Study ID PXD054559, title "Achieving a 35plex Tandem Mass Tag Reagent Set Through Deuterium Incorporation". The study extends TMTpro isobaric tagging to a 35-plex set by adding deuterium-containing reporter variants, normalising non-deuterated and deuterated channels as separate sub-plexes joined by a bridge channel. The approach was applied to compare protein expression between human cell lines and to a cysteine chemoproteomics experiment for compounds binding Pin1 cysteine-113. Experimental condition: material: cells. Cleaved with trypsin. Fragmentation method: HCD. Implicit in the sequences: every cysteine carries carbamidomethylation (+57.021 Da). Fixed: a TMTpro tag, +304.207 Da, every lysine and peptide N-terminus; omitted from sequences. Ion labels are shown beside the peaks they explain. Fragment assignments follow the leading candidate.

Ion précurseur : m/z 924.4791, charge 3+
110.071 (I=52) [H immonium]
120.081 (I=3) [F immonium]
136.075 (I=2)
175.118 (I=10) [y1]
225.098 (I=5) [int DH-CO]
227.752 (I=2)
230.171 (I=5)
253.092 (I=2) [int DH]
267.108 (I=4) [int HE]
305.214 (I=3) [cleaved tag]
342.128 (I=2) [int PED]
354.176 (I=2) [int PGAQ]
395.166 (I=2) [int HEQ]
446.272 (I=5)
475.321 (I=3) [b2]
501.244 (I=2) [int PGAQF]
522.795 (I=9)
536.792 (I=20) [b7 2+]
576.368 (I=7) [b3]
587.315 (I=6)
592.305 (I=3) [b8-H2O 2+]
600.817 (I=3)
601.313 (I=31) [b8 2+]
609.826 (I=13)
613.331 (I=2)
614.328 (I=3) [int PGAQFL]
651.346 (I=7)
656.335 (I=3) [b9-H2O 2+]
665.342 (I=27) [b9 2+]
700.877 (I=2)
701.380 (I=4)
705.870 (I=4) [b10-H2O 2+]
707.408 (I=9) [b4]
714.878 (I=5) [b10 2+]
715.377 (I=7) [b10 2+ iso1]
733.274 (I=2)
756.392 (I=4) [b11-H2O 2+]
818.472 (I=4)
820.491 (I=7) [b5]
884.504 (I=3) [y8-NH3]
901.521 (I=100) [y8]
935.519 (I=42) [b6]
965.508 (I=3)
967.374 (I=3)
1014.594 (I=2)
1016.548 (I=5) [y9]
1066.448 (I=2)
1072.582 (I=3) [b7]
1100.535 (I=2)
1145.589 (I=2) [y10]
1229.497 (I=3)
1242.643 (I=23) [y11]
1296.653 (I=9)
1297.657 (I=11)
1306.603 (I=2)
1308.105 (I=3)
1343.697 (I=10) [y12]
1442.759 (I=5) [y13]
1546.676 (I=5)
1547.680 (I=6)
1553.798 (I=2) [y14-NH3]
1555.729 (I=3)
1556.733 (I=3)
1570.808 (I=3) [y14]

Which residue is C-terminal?
R (arginine).

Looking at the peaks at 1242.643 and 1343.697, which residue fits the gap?
Taking the difference yields 101.054, in agreement with threonine (T), residue mass 101.048.

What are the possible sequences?
- GLTMLDHEQVTPEDPGAQFLIR, probability 99%

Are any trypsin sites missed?
No.